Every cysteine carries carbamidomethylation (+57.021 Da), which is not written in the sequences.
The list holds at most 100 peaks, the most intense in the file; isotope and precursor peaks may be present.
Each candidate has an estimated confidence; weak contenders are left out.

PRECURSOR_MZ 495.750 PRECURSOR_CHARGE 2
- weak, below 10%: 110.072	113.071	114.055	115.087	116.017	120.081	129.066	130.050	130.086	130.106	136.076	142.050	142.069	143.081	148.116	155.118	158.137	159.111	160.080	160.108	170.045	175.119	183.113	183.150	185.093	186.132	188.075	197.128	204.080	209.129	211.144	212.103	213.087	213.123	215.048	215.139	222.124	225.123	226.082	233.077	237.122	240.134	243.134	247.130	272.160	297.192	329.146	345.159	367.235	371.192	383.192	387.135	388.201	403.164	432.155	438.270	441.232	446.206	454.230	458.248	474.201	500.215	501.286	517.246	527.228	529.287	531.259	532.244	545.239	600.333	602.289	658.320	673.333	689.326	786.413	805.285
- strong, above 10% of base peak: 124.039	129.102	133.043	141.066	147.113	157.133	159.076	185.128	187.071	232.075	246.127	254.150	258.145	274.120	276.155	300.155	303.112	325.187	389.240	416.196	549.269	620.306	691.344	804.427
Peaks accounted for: 147.113 is y1 | 276.155 is y2 | 389.240 is y3 | 549.269 is y4 | 620.306 is y5 | 691.344 is y6 | 804.427 is y7 | 187.071 is b2 | 300.155 is b3 | 371.192 is b4 | 129.102 is y1-H2O | 130.086 is y1-NH3 | 258.145 is y2-H2O | 531.259 is y4-H2O | 532.244 is y4-NH3 | 673.333 is y6-H2O | 786.413 is y7-H2O | 159.076 is a2 | 272.160 is a3 | 115.087 is internal AA-CO | 143.081 is internal AA | 157.133 is internal IA-CO | 185.128 is internal IA | 204.080 is internal AC-CO | 215.139 is internal EI-CO | 225.123 is internal EI-H2O | 232.075 is internal AC | 243.134 is internal EI | 246.127 is internal CI-CO | 274.120 is internal CI | 303.112 is internal AAC | 345.159 is internal ACI | 403.164 is internal CIE | 416.196 is internal IAAC | 474.201 is internal ACIE | 133.043 is imm(C(cam)) | 130.106 is y1-H2O isotope | 148.116 is y1 isotope | 158.137 is internal IA-CO isotope | 160.080 is a2 isotope | 186.132 is internal IA isotope | 188.075 is b2 isotope | 233.077 is internal AC isotope | 247.130 is internal CI-CO isotope
Suggested sequence: GEIAACIEK
P(correct): 99%
Molecular formula: C41H71N11O15S
Theoretical neutral mass: 989.4852 Da
Explained intensity: 78%
Cleavages seen: 7 of 8
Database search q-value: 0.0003
Neutral mass: 989.485 Da
Order not fixed by the main ion series: G1-E2

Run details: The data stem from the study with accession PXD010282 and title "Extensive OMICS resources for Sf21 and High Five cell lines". The study's record names Spodoptera frugiperda and Trichoplusia ni. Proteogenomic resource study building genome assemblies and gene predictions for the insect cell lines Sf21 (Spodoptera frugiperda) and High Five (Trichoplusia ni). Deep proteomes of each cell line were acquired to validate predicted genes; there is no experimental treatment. Conditions of this sample: strain: Sf21; material: cells; extract: tryptic peptides, high pH reversed-phase prefractionated; method: MaxQuant Andromeda peak list, HCD FTMS. Digestion was done with trypsin. Fragment m/z values are singly charged equivalents where a charge could be assigned, and as recorded otherwise.